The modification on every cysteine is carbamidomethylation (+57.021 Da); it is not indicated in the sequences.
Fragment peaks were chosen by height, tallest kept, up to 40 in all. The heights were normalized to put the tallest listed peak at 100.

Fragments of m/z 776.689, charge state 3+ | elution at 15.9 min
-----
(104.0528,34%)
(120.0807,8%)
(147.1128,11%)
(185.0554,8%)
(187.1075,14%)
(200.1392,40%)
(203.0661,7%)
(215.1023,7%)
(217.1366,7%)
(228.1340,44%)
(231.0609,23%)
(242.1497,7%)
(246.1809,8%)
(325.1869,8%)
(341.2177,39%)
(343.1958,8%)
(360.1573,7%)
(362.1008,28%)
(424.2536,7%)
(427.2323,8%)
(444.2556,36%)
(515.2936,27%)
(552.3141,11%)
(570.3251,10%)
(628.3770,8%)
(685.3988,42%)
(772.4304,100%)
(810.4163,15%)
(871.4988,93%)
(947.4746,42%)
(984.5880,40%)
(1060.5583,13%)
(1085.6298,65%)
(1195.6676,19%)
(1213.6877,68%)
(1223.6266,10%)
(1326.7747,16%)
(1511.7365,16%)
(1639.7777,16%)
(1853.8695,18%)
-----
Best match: DDMLDVETDAYIHCVSAFVK
Conf.: 99%
Monoisotopic mass: 2327.0450 Da
Explained intensity: 24%
Bond coverage: 10 of 19
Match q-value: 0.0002
Order not fixed by the main ion series: D5-V6, E7-A10, C14-F18
Interpreted peaks: {"y1": 147.1128, "y2": 246.1809, "y7": 810.4163, "y8": 947.4746, "y9": 1060.5583, "y10": 1223.6266, "y14": 1639.7777, "y16": 1853.8695, "b2": 231.0609, "b3": 362.1008, "a2": 203.0661, "int DML": 360.1573, "immonium M": 104.0528, "immonium F": 120.0807}
Apparently also in the isolation window: NLIQTLVSGIAPATR, 2+, precursor 777.45. Ions: b2 228.1340, b3 341.2177, y4 444.2556, y5 515.2936, b5 570.3251, y6 628.3770, y7 685.3988, y8 772.4304, y9 871.4988, y10 984.5880, y11 1085.6298, y12 1213.6877, y13 1326.7747

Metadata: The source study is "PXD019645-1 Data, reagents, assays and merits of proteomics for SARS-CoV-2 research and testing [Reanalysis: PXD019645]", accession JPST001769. Protease: trypsin. Recorded on Orbitrap Fusion Lumos.